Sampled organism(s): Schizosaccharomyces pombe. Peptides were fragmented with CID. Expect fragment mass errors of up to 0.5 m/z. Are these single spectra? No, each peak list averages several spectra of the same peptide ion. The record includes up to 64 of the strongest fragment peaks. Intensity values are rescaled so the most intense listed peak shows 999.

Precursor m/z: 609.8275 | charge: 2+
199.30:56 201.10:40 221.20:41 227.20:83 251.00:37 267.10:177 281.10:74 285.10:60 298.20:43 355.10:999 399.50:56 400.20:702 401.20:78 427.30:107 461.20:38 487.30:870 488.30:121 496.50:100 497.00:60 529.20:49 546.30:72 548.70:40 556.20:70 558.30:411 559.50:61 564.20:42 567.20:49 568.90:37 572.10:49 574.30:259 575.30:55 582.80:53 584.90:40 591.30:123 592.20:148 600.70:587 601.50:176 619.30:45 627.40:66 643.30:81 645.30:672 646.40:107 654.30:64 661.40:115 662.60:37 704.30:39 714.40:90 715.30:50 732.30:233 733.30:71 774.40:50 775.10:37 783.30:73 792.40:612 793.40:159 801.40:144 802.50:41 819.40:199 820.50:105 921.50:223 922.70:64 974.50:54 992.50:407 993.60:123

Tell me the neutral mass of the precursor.
The calculation (m/z − 1.00728) × 2 returns 1217.640 Da.

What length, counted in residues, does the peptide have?
The peptide has 12 residues.

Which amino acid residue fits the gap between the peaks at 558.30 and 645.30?
The distance between the peaks is 87.00, which fits the residue mass of serine (S), 87.03.

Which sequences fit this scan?
LLAEFSASPAGR (99%)

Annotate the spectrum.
[(199.30, "a2"), (227.20, "b2"), (285.10, "y3-18"), (298.20, "b3"), (400.20, "y4"), (401.20, "y4 13C"), (427.30, "b4"), (461.20, "y9^2"), (487.30, "y5"), (488.30, "y5 13C"), (546.30, "a5"), (558.30, "y6"), (574.30, "b5"), (575.30, "b5 13C"), (600.70, "p-18^2"), (627.40, "y7-18"), (643.30, "b6-18"), (645.30, "y7"), (646.40, "y7 13C"), (661.40, "b6"), (662.60, "b6 13C"), (714.40, "b7-18"), (715.30, "b7-18 13C"), (732.30, "b7"), (733.30, "b7 13C"), (774.40, "y8-18"), (792.40, "y8"), (793.40, "y8 13C"), (801.40, "b8-18"), (802.50, "b8-18 13C"), (819.40, "b8"), (820.50, "b8 13C"), (921.50, "y9"), (974.50, "y10-18"), (992.50, "y10"), (993.60, "y10 13C")]

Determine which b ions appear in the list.
b2, b3, b4, b5, b6, b7 and b8.

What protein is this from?
Midasin (mdn1, O94248), residues 2002 to 2013.

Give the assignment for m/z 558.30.
m/z 558.30 is y6: the last 6 residues (ASPAGR), charge 1+.

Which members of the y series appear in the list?
y4, y5, y6, y7, y8, y9 and y10.